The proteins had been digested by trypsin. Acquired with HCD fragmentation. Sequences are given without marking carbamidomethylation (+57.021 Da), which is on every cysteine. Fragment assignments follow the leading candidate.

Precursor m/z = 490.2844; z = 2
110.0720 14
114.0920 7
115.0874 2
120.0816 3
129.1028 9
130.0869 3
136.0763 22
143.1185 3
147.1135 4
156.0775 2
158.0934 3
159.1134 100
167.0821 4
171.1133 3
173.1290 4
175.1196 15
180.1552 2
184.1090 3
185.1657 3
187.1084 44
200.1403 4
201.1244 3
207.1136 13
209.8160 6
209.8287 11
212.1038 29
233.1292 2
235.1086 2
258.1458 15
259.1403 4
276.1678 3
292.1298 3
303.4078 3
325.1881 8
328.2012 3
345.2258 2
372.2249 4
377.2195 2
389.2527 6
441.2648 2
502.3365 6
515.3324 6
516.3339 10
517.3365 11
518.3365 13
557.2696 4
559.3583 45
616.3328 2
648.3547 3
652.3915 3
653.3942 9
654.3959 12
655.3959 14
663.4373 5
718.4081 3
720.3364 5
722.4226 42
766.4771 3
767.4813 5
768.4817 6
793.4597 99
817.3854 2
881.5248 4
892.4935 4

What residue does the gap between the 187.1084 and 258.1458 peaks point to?
A difference of 71.0374 is observed; it matches alanine (A), residue mass 71.0371.

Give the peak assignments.
175.1196	y1 +R
276.1678	y2 +T
389.2527	y3 +L
502.3365	y4 +L
559.3583	y5 +G
722.4226	y6 +Y
793.4597	y7 +A
187.1084	b2 +SV
258.1458	b3 +A
158.0934	y1-NH3
259.1403	y2-NH3
372.2249	y3-NH3
159.1134	a2
143.1185	VA-CO internal
171.1133	VA internal
207.1136	AY-CO internal
235.1086	AY internal
292.1298	AYG internal
136.0763	imm. Y

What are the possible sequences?
1. SVAYGLLTR	confident

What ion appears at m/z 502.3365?
The ion at m/z 502.3365 is y4, corresponding to the last 4 residues (LLTR), charge 1+.

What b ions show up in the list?
b2 and b3.

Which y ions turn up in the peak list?
y1, y2, y3, y4, y5, y6 and y7.

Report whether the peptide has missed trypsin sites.
No, none.